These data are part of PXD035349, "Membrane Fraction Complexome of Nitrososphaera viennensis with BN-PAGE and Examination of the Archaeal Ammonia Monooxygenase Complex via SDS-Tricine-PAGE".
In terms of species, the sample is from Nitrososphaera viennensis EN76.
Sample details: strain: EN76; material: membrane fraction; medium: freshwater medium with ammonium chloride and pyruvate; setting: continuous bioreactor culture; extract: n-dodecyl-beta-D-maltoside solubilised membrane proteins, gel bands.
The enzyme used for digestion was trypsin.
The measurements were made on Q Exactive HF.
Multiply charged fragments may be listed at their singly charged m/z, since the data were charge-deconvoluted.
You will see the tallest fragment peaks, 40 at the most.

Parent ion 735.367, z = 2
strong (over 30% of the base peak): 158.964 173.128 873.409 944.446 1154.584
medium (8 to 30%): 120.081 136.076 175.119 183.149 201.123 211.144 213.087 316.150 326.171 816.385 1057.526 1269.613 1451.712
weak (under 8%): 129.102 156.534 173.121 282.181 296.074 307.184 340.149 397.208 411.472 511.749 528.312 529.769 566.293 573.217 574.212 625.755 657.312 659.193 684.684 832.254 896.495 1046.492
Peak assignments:
175.119 y1 +R
566.293 y4 +YVE
816.385 y6 +SY
873.409 y7 +G
944.446 y8 +A
1057.526 y9 +L
1154.584 y10 +P
1269.613 y11 +D
201.123 b2 +TV
316.150 b3 +D
173.128 a2
183.149 int(PL-CO)
211.144 int(PL)
213.087 int(DP)
282.181 int(PLA)
326.171 int(DPL)
397.208 int(DPLA)
136.076 Y immonium
First choice: TVDPLAGSYYVER
Certainty: 0.99
PTMs: none
Calculated monoisotopic mass: 1468.7198 Da
Explained intensity: 77%
Cleavages seen: 8 of 12
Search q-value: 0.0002
From protein: Methylmalonyl-CoA mutase, large subunit (mut, A0A060HUM7)